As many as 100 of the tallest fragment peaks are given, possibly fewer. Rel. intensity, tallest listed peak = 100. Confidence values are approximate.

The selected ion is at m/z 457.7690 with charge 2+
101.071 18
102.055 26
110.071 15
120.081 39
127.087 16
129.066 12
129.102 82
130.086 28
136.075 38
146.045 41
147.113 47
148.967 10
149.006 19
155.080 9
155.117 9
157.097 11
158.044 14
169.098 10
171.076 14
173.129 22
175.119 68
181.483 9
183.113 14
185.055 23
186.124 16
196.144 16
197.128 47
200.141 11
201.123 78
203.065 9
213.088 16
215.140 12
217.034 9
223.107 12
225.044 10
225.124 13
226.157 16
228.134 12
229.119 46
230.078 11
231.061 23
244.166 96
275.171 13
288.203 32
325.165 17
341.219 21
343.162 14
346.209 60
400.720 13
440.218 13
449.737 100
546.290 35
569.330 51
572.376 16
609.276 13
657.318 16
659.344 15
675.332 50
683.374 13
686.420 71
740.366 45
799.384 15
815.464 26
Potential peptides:
- VENLIAQK - very strong
Precursor mass error: +0.2 ppm
Matched intensity: 35%
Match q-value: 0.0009
Measured neutral mass: 913.523 Da
Interpreted peaks: 147.113 y1, 275.171 y2, 346.209 y3, 572.376 y5, 686.420 y6, 815.464 y7, 229.119 b2, 343.162 b3, 569.330 b5, 129.102 y1-H2O, 130.086 y1-NH3, 201.123 a2, 341.219 internal-NLI, 101.071 immonium Q, 102.055 immonium E

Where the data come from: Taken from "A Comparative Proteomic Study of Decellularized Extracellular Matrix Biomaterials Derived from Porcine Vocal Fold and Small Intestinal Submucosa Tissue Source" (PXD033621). Species: Sus scrofa. Conditions of this sample: material: small intestinal submucosa; treatment: decellularized (commercial). Cleavage enzyme: trypsin. The instrument used was Orbitrap Fusion.